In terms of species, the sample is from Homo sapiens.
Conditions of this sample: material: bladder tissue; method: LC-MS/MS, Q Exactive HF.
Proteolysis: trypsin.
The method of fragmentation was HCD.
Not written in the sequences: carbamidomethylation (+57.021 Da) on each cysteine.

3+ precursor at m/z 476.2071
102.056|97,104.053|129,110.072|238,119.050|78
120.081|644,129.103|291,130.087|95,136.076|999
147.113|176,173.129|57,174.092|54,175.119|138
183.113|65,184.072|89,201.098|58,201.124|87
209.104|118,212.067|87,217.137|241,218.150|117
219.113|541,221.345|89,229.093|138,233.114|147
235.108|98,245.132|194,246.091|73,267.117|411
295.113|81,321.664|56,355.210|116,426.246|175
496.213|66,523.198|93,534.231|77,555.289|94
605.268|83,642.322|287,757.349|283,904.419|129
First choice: YMNNFDSEAHAK - almost certain
Modifications: none | Error: +0.8 ppm | Protein match: Integrator complex subunit 10 (INTS10, Q9NVR2) | Protein's organism: Homo sapiens
Marked peaks: 102.056 is E immonium; 104.053 is M immonium; 110.072 is H immonium; 120.081 is F immonium; 129.103 is y1-H2O; 130.087 is y1-NH3; 136.076 is Y immonium; 147.113 is y1; 201.098 is internal NN-CO; 201.124 is y2-NH3; 209.104 is internal AH; 218.150 is y2; 229.093 is internal NN; 246.091 is internal MN; 267.117 is a2; 295.113 is b2; 321.664 is y6++; 355.210 is y3; 426.246 is y4; 523.198 is b4; 555.289 is y5; 642.322 is y6; 757.349 is y7; 904.419 is y8